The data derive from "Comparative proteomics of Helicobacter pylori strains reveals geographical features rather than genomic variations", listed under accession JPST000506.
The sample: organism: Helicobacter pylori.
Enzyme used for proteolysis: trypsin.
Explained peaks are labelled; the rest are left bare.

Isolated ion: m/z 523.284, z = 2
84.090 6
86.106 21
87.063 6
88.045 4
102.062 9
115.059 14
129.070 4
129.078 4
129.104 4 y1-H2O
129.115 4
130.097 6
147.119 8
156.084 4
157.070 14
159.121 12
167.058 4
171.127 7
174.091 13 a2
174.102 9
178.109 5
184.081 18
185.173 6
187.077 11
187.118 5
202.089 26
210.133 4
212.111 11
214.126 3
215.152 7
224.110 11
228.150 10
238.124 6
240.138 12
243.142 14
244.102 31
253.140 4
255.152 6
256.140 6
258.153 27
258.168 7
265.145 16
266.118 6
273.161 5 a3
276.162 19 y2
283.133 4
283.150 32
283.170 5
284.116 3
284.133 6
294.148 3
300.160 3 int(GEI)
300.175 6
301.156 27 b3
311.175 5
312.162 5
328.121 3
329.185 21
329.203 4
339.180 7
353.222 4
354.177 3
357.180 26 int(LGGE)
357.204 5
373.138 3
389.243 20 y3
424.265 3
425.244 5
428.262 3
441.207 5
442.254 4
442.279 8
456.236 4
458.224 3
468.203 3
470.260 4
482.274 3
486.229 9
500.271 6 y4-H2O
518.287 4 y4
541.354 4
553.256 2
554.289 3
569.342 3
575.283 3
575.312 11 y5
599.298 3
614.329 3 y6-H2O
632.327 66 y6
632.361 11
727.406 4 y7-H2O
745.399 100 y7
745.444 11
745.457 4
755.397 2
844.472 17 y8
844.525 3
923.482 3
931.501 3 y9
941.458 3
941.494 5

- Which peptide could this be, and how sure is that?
  #1 NSVLGGEIEK: 0.99

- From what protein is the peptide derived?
  Chemotaxis protein CheY (AA973_01960, A0A1A9HAR0, Helicobacter pylori), residues 9 to 18 (shared; other genes: 7).

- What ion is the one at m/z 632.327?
  m/z 632.327 corresponds to y6, i.e. the last 6 residues (GGEIEK), charge 1+.

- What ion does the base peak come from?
  The ion y7 accounts for m/z 745.399: the last 7 residues (LGGEIEK), charge 1+.